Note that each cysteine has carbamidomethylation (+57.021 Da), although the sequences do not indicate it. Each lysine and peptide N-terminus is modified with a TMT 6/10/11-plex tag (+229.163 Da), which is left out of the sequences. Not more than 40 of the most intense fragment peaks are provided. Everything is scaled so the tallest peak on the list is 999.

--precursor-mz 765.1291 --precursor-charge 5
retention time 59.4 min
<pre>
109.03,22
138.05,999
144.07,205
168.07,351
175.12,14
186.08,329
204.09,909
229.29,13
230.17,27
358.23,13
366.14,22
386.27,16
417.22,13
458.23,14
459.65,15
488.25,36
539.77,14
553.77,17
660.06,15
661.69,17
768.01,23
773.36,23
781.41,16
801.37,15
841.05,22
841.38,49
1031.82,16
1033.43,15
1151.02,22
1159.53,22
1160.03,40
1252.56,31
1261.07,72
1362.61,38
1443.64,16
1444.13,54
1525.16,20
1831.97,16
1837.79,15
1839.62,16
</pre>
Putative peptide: RHEEGHMLN[Glycan:HexNAc5Hex3]CTCFGQGR isolated at M+2 (0.90)
PTMs: an N-glycan of composition HexNAc5Hex3 on N9
Elemental formula: C149[13C]4H244N37[15N]O69S3
Monoisotopic mass: 3818.6019 Da
Backbone bonds with an ion: 6 of 16
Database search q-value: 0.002
Source protein: Fibronectin (Fn1, P11276)
Taxon: Mus musculus
Neutral mass: 3820.609 Da (M+2 peak)
Fragment ions:
138.05 → HexNAc fragment
144.07 → HexNAc fragment
168.07 → HexNAc-2H2O
175.12 → y1
186.08 → HexNAc-H2O
204.09 → HexNAc
230.17 → whole tag
366.14 → HexHexNAc
386.27 → b1
417.22 → y4
488.25 → b6++
553.77 → b7++
773.36 → Y0+++
781.41 → b4
841.05 → Y1+++
841.38 → Y1+++ 13C
1159.53 → Y0++
1160.03 → Y0++ 13C
1261.07 → Y1++
1362.61 → Y2++
1443.64 → Y3++
1444.13 → Y3++ 13C

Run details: Organism: Mus musculus. Sample conditions: material: primary lung fibroblasts; tmt channels: control, hypoosmotic, hyperosmotic, low temperature, high temperature (duplicates) mixed in one run. Peptides were generated by digestion with trypsin. For these measurements the instrument was Q Exactive and fragmentation was done by HCD.